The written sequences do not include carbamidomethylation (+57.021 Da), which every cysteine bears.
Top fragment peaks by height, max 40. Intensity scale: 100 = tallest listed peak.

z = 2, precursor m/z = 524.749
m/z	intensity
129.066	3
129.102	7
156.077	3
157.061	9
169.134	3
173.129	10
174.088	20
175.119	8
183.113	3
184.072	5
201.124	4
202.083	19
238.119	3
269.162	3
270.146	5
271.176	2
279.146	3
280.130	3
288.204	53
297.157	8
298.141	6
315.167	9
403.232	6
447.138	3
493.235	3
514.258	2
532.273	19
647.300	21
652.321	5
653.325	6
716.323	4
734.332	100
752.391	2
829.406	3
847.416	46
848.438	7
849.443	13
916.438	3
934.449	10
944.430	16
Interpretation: NSLSDEDLR
Posterior probability: 99%
Could also be: none
Mods: none; Formula: C41H69N13O19; Matched intensity: 79%; Backbone bonds with an ion: 8 of 8; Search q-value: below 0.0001
Ions assigned:
  173.129 int(SL-CO)
  174.088 a2
  175.119 y1
  183.113 int(SL-H2O)
  184.072 b2-H2O
  201.124 int(SL)
  202.083 b2
  271.176 y2-NH3
  288.204 y2
  297.157 b3-H2O
  298.141 b3-NH3
  315.167 b3
  403.232 y3
  447.138 int(SDED)
  514.258 y4-H2O
  532.273 y4
  647.300 y5
  716.323 y6-H2O
  734.332 y6
  829.406 y7-H2O
  847.416 y7
  916.438 y8-H2O
  934.449 y8

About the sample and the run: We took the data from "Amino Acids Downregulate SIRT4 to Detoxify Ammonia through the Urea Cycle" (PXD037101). Sampled organism(s): Mus musculus. Conditions of this sample: material: liver; extract: carbamyl-lysine peptide immunoenrichment. The digesting enzyme was trypsin. Acquisition details: instrument Orbitrap Fusion Lumos, fragmentation HCD.